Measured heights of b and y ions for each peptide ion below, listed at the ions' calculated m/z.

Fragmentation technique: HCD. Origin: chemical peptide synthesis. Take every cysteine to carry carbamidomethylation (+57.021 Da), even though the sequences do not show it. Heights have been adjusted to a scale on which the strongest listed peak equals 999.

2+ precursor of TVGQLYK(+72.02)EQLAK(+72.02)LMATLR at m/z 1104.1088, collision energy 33
- 175.119 | 307 y1
- 201.123 | 393 b2
- 258.145 | 120 b3
- 288.203 | 131 y2
- 386.203 | 276 b4
- 389.251 | 203 y3
- 460.288 | 273 y4
- 499.287 | 98 b5
- 591.328 | 450 y5
- 704.412 | 324 y6
- 904.528 | 400 y7
- 975.566 | 765 y8
- 1088.650 | 401 y9
- 1216.708 | 646 y10
- 1345.751 | 999 y11
- 1545.867 | 873 y12
- 1708.930 | 615 y13
- 1822.014 | 147 y14

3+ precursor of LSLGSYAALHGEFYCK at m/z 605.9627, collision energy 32
- 147.113 | 448 y1
- 201.123 | 999 b2
- 307.143 | 491 y2
- 314.207 | 13 b3
- 402.173 | 37 y6(2+)
- 470.207 | 218 y3
- 470.703 | 174 y7(2+)
- 507.274 | 73 b10(2+)
- 562.763 | 54 y9(2+)
- 598.282 | 260 y10(2+)
- 617.275 | 148 y4
- 692.361 | 9 b7
- 723.330 | 213 y12(2+)
- 746.318 | 52 y5
- 751.840 | 624 y13(2+)
- 803.339 | 385 y6
- 808.382 | 271 y14(2+)
- 851.898 | 344 y15(2+)
- 940.398 | 426 y7
- 1053.482 | 302 y8
- 1124.519 | 323 y9
- 1195.556 | 63 y10
- 1358.620 | 24 y11
- 1445.652 | 25 y12
- 1502.673 | 67 y13
- 1509.737 | 12 b14

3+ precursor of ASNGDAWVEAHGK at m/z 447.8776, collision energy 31
- 147.113 | 338 y1
- 204.134 | 288 y2
- 206.619 | 21 y4(2+)
- 271.140 | 30 y5(2+)
- 273.119 | 47 b3
- 320.674 | 146 y6(2+)
- 330.141 | 35 b4
- 341.193 | 426 y3
- 412.230 | 435 y4
- 413.714 | 131 y7(2+)
- 445.168 | 58 b5
- 449.233 | 120 y8(2+)
- 506.746 | 74 y9(2+)
- 516.205 | 129 b6
- 535.257 | 177 y10(2+)
- 541.273 | 986 y5
- 592.278 | 167 y11(2+)
- 598.260 | 4 b12(2+)
- 635.794 | 107 y12(2+)
- 640.341 | 999 y6
- 702.284 | 50 b7
- 801.353 | 6 b8
- 826.421 | 396 y7
- 897.458 | 249 y8
- 930.395 | 7 b9
- 1012.485 | 116 y9
- 1069.506 | 124 y10